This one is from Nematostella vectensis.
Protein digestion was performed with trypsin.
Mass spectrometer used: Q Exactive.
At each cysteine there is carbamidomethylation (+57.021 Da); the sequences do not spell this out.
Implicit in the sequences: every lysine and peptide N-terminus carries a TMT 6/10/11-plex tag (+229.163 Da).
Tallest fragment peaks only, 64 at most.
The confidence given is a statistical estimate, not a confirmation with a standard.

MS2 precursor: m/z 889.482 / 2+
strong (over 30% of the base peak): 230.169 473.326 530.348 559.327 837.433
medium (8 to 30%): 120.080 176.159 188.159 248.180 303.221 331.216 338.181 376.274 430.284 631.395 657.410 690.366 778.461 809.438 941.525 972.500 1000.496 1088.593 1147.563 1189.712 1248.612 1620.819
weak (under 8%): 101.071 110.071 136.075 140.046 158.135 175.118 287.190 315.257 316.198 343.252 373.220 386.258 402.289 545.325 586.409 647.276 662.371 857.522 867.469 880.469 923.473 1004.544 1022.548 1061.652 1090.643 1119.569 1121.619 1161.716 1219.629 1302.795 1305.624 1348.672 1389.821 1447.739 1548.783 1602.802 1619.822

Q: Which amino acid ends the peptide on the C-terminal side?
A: K (lysine).

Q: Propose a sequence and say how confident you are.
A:
1) TVEMFYFTGPK	0.99

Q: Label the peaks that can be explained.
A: 120.080 immonium F, 136.075 immonium Y, 230.169 tag ion, 303.221 a1, 331.216 b1, 376.274 y1, 402.289 a2, 430.284 b2, 473.326 y2, 530.348 y3, 559.327 b3, 631.395 y4, 662.371 a4, 690.366 b4, 778.461 y5, 809.438 a5, 837.433 b5, 880.469 parent-H2O++, 941.525 y6, 972.500 a6, 1000.496 b6, 1088.593 y7, 1119.569 a7, 1147.563 b7, 1219.629 y8, 1248.612 b8, 1305.624 b9, 1348.672 y9, 1447.739 y10

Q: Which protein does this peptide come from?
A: DUF885 domain-containing protein (NEMVEDRAFT_v1g208975, A7S9S9), residues 392 to 402.

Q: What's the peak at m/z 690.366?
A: You are looking at b4 at m/z 690.366, which corresponds to the first 4 residues (TVEM), charge 1+.

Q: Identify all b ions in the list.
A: b1, b2, b3, b4, b5, b6, b7, b8 and b9.

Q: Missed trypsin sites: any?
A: No missed cleavages.